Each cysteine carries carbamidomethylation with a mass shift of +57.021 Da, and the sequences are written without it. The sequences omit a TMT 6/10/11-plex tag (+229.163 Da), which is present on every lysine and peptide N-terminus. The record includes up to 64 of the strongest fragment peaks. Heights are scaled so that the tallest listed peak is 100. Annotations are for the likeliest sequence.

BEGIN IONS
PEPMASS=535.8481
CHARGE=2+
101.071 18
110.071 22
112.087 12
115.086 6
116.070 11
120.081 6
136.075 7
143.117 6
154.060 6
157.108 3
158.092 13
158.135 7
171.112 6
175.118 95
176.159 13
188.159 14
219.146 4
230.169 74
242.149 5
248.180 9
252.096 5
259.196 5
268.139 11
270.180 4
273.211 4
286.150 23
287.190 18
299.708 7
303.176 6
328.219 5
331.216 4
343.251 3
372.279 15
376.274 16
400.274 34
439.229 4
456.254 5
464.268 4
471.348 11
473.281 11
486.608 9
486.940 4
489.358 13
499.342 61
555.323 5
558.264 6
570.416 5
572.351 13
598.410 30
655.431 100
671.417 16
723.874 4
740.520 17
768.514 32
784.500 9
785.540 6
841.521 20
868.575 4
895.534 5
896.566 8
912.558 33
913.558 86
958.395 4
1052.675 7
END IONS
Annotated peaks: 655.43 = b5, 175.12 = y1, 230.17 = cleaved tag, 499.34 = b3, 400.27 = b2, 768.51 = b6, 598.41 = b4, 286.15 = y2-NH3, 101.07 = imm Q, 287.19 = b1, 740.52 = a6, 671.42 = y6, 372.28 = a2, 572.35 = y5, 158.09 = y1-NH3, 112.09 = imm R-NH3, 473.28 = y4, 471.35 = a3, 784.50 = y7, 896.57 = b7, 171.11 = int. GL, 303.18 = y2, 143.12 = int. GL-CO, 456.25 = y4-NH3, 570.42 = a4, 242.15 = int. LQ, 555.32 = y5-NH3, 259.20 = a1, 270.18 = int. VGL, 868.58 = a7, 157.11 = y1-H2O
Rank 1: GLVVGLQR, probability 0.99
PTMs: only the fixed ones; Formula: C45[13C]4H88N13[15N]O12; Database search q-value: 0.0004; Neutral mass: 1069.682 Da; Order not fixed by the main ion series: none

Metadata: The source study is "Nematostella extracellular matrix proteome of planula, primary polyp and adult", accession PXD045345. The analysed material came from Nematostella vectensis. The digestion used trypsin. The mass spectrometer used for acquisition was Q Exactive.